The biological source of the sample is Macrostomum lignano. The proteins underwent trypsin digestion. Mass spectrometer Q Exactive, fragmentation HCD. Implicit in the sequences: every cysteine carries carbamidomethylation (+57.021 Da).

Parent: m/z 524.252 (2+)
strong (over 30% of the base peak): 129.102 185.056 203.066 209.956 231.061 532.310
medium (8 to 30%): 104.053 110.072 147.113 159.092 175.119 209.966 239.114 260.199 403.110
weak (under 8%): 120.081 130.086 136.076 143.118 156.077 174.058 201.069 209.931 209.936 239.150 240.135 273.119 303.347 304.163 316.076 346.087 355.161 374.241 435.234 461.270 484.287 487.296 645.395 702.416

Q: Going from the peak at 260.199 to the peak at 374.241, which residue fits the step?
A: The two peaks differ by 114.042; this matches asparagine (N), residue mass 114.043.

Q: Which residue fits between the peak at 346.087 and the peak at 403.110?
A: Measured gap 57.023 versus residue mass 57.021: a match to glycine (G).

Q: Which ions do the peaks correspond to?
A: 147.113 y1+ +K | 260.199 y2+ +L | 374.241 y3+ +N | 461.270 y4+ +S | 532.310 y5+ +A | 645.395 y6+ +I | 702.416 y7+ +G | 231.061 b2+ +DD | 346.087 b3+ +D | 403.110 b4+ +G | 129.102 y1-H2O+ | 130.086 y1-NH3+ | 203.066 a2+ | 273.119 ASN internal

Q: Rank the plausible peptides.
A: DDDGIASNLK
How sure: 0.99

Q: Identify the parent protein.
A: Dynein light chain (BOX15_Mlig021901g1, A0A267F0U4), residues 55 to 64 (other genes whose proteins hold it: 5).

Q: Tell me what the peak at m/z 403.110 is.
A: For m/z 403.110, the assignment is b4+: the first 4 residues (DDDG), charge 1+.

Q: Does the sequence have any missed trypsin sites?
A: No missed sites.

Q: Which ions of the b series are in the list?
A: b2, b3 and b4.